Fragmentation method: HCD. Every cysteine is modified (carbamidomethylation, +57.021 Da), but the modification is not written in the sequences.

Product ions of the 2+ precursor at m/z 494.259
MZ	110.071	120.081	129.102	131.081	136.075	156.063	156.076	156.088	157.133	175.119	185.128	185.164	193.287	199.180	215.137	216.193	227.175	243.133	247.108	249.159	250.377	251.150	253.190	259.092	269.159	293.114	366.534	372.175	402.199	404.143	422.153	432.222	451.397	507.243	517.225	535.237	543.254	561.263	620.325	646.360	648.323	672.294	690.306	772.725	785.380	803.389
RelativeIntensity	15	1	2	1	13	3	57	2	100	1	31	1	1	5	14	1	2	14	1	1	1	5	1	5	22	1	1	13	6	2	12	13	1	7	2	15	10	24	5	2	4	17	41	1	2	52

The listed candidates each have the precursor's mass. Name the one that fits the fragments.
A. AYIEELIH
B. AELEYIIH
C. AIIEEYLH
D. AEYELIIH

(C)

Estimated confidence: firm, 99%
Explained peaks: a2 = 157.133, y1 = 156.076, y6 = 803.389, y5 = 690.306, b2 = 185.128, y4 = 561.263, y2 = 269.159, y5-H2O = 672.294, imm. H = 110.071, IEEY internal = 535.237, IE internal = 243.133, IE-CO internal = 215.137, imm. Y = 136.075, y3 = 432.222, IEE internal = 372.175, EEY internal = 422.153, y4-H2O = 543.254, y6(2+) = 402.199, EE internal = 259.092, y2-H2O = 251.150, II-CO internal = 199.180, EEY-H2O internal = 404.143, y6-H2O = 785.380, II internal = 227.175, EY internal = 293.114